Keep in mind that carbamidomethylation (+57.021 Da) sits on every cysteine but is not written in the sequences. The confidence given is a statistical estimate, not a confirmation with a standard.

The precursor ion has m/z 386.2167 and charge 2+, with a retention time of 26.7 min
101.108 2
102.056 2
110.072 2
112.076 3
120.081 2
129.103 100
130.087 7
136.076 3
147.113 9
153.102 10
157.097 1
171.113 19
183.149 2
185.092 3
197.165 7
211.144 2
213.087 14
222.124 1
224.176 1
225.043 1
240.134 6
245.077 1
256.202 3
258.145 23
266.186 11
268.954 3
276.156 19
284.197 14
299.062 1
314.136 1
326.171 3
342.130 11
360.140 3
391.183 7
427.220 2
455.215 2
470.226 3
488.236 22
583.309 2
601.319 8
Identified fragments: 147.113 is y1 +K | 488.236 is y4 +EPD | 601.319 is y5 +L | 171.113 is b2 +GI | 284.197 is b3 +L | 129.103 is y1-18 | 130.087 is y1-17 | 470.226 is y4-18 | 583.309 is y5-18 | 153.102 is b2-18 | 266.186 is b3-18 | 256.202 is a3 | 342.130 is int(EPD) | 455.215 is int(LEPD) | 101.108 is immonium K | 102.056 is immonium E
Proposed sequence: GILEPDK
Match probability: 40%
Lower-ranked matches: GLLEPDK - 40%
Leucine and isoleucine cannot be told apart here.
Precursor neutral mass: 770.419 Da

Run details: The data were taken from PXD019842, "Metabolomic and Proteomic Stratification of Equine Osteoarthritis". Source organism: Equus caballus. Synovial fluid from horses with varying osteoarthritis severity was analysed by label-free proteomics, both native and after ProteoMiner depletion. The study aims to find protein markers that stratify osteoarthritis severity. Conditions of this sample: material: synovial fluid; extract: ProteoMiner depleted. The enzyme used for digestion was trypsin. Run on Q Exactive.